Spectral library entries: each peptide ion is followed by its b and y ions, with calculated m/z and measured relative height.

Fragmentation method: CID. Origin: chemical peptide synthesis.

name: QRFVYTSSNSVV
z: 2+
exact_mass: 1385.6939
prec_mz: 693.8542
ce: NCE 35
m_z: [635.3148,585.7805,531.3038,795.4148,856.4047,1170.5538,882.4468,1083.5217,592.2937,969.4789,542.2645,285.1670,505.2617,1102.5415,432.2354,955.4731,217.1547,1269.6222,485.2431,304.1867,418.2296,629.8250,694.3671,398.2110,1258.6426]
rel: [100,69,31,21,18,13,10,9,6,6,5,4,4,4,2,2,2,2,2,1,1,1,1,1,1]
assignment: ["b11++","b10++","b4","b6","y8","b10","b7","b9","y6","b8","b9++","b2","y5","y10","b3","y9","y2","b11","b8++","y3","y4","y11++","b5","b6++","y11"]

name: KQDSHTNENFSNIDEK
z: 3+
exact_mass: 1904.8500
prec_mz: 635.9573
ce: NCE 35
m_z: [815.8582,618.3093,889.3848,705.3414,852.4098,276.1554,527.7311,601.2653,825.3555,596.2787,966.4527,758.3448,470.7096,605.2728,767.8420,701.8027,372.1878,1095.4952,391.1823,406.1883,504.2664,697.3264,655.7966,1209.5382,724.3260,349.1668,644.7812,940.4119,548.2513,1310.5859,298.6430,811.3693,459.2198,426.7085,1054.4548,483.7300,1201.5232,257.1608,353.1743,1288.5553,252.6368,186.5975,230.1135,196.0948,1447.6448,1402.5981,1515.6823,1534.6769]
rel: [100,84,59,57,37,34,32,32,29,29,26,23,22,21,19,13,11,11,11,10,8,7,6,6,5,5,5,4,4,4,3,3,3,3,3,3,2,2,1,1,1,1,1,1,1,1,1,1]
assignment: ["b14++","y5","y15++","y6","y7","y2","b9++","b10++","y14++","b5","y8","b13++","b8++","y10++","y13++","b12++","b3","y9","y3","b7++","y4","b6","y11++","y10","y12++","b6++","b11++","b8","y9++","y11","b5++","b7","b4","y7++","b9","y8++","b10","b2","y6++","b11","y4++","b3++","b4++","y3++","y12","b12","b13","y13"]

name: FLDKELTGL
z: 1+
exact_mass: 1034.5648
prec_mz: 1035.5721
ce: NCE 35
m_z: [847.4560,746.4083,904.4775,633.3243,775.4196,660.3926,504.2816,376.1867,532.2977,888.5037,403.2551]
rel: [100,77,48,38,12,10,10,5,1,1,1]
assignment: ["b7","b6","b8","b5","y7","y6","b4","b3","y5","y8","y4"]

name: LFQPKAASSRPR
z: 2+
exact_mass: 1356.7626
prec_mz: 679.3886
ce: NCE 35
m_z: [485.2831,969.5588,486.2711,622.8466,1086.6055,744.4111,602.3369,549.3123,272.1717,673.3740,389.2183,614.3661,261.1598,872.5061,436.7567,515.3049,756.4403,685.4032,543.8063,428.2728,1183.6582,372.7092,1097.6174,337.1906,930.5043,843.4723,465.7558,422.2398,343.2052,1244.6858]
rel: [100,70,60,30,27,26,22,19,18,15,12,11,10,9,8,6,6,6,5,5,4,4,3,1,1,1,1,1,1,1]
assignment: ["y9++","y9","b4","y11++","b10","y7","y5","y10++","y2","y6","b3","b5","b2","y8","y8++","y4","b7","b6","b10++","y3","b11","y7++","y10","y6++","b9","b8","b9++","b8++","b6++","y11"]

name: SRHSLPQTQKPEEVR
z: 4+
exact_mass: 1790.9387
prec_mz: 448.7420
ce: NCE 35
m_z: [404.5508,606.3226,581.3154,582.3176,291.1613,493.7669,468.2314,403.7170,557.7962,274.1874,315.1663,629.3253,339.6877,234.6193,506.9268,381.1993,518.2701,662.8646,244.1404,379.2138,706.3806,516.9425,191.1033,253.1449,757.4203,539.9496,532.2725,329.5137,986.5266,454.2408,269.4804,175.1190,463.9126,885.4789,806.4268,420.8984,695.3653,809.4208,266.6399,372.1999,568.9762,678.3682,759.8866,202.1186,907.4744,1035.5330,303.1630,774.9101]
rel: [100,37,29,10,7,4,3,3,3,3,2,2,2,2,1,1,1,1,1,1,1,1,1,1,1,1,1,1,1,1,1,1,1,1,1,1,1,1,1,1,1,1,1,1,1,1,1,1]
assignment: ["y10+++","y10++","b5","b10++","b5++","y8++","b4","b7++","y9++","y2","y5++","y5","b6++","b4++","b13+++","b3","b9++","y11++","b2","y6++","y12++","y13+++","b3++","y6+++","y6","b14+++","y4","y8+++","y8","b8++","b7+++","y1","b12+++","y7","b7","b11+++","b12++","b14++","y4++","y9+++","y14+++","b6","b13++","y3++","b8","b9","b8+++","y13++"]

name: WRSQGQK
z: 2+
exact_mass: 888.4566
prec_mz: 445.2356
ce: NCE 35
m_z: [743.3583,615.2997,147.1128,275.1714,558.2783,547.2834,430.2197,332.1928,343.1877,372.1828,308.1535,352.1959,274.1454,703.3846,279.6428,460.2514]
rel: [100,55,32,30,23,21,20,16,16,12,8,7,5,4,3,2]
assignment: ["b6","b5","y1","y2","b4","y5","b3","y3","b2","b6++","b5++","y6++","y5++","y6","b4++","y4"]

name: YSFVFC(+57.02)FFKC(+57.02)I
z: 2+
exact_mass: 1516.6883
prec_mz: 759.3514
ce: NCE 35
m_z: [693.8041,714.3643,567.2960,497.2395,634.3038,1226.5703,1021.4634,874.3950,951.4069,644.3079,511.2354,677.8198,420.2275,1098.4753,292.1326,398.1711,1267.6002,1120.5319,804.3385,437.7011,251.1026,1354.6323]
rel: [100,77,49,43,40,36,36,29,28,26,21,20,20,20,20,16,15,14,8,8,2,1]
assignment: ["b10++","y5","y4","b4","y9++","b9","y7","y6","b7","b5","y7++","y10++","y3","b8","y2","b3","y9","y8","b6","y6++","b2","y10"]

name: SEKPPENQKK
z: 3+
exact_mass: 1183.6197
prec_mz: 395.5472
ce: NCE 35
m_z: [484.7798,420.7323,323.6796,217.0819,259.1583,517.3093,743.4046,442.2296,840.4574,173.0921,147.1128,345.1768,668.3250,646.3519,403.2664,910.4265]
rel: [100,45,9,8,6,5,4,3,2,2,2,1,1,1,1,1]
assignment: ["y8++","y7++","y5++","b2","y4++","y4","y6","b4","y7","b3++","y1","b3","b6","y5","y3","b8"]

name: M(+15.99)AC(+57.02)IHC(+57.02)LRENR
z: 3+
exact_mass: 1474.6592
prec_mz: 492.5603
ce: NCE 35
m_z: [629.2534,629.3006,549.2853,664.8192,424.2138,594.2596,289.1619,379.1104,219.0798,315.1303,651.2810,344.1985,287.6564,529.7383,418.2045,175.1190,451.6877,574.3056,492.7433,789.2841,687.3896,902.3681,847.4203,209.6059,395.1457,984.4792]
rel: [100,100,45,18,16,15,12,9,5,3,3,3,2,1,1,1,1,1,1,1,1,1,1,1,1,1]
assignment: ["b5","y9++","y8++","y10++","y6++","b9++","y2","b3","b2","b5++","b10++","y5++","y4++","b8++","y3","y1","b7++","y4","y7++","b6","y5","b7","y6","y3++","b6++","y7"]